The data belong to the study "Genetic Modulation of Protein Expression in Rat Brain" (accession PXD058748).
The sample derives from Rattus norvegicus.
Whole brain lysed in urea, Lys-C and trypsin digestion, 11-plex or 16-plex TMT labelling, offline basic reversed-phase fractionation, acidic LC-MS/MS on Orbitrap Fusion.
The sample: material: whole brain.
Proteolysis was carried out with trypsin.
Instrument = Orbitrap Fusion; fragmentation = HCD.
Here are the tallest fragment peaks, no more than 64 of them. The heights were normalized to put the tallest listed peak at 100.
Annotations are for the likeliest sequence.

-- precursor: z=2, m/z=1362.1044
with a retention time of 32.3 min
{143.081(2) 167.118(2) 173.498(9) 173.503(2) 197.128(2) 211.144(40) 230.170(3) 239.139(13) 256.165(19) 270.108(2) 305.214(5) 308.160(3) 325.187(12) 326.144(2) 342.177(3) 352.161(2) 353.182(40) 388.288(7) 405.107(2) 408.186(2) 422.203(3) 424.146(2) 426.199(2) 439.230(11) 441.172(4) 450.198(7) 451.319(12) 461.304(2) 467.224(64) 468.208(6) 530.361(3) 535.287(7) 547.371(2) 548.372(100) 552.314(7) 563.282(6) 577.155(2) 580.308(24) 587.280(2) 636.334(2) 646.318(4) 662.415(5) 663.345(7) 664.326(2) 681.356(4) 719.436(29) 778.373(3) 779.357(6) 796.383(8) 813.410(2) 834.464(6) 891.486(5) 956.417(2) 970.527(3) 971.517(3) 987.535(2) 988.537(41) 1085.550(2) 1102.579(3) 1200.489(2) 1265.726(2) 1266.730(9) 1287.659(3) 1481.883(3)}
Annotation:
451.319  y1
548.372  y2
662.415  y3
719.436  y4
834.464  y5
891.486  y6
988.537  y7
1102.579  y8
1287.659  y11
530.361  y2-H2O
970.527  y7-H2O
971.517  y7-NH3
1085.550  y8-NH3
779.357  y14-NH3++
239.139  b2-CH4SO
353.182  b3-CH4SO
467.224  b4-CH4SO
580.308  b5-CH4SO
681.356  b6-CH4SO
796.383  b7-CH4SO
956.417  b8-CH4SO
1200.489  b10-CH4SO
270.108  int. PGD
342.177  int. LNN
405.107  int. DC[Carbamidomethyl]E
441.172  int. PGDGN
305.214  intact tag
Putative peptide: [Acetyl]-M[Oxidation]LNNLTDC[Carbamidomethyl]EDGDGGANPGDGNPK[TMTpro]
Confidence in the match: highly likely
Calculated monoisotopic mass: 2722.1771 Da
Mass error: +6.3 ppm
Share of listed intensity explained: 66%
Bonds covered: 9 of 22
Observed mass: 2722.194 Da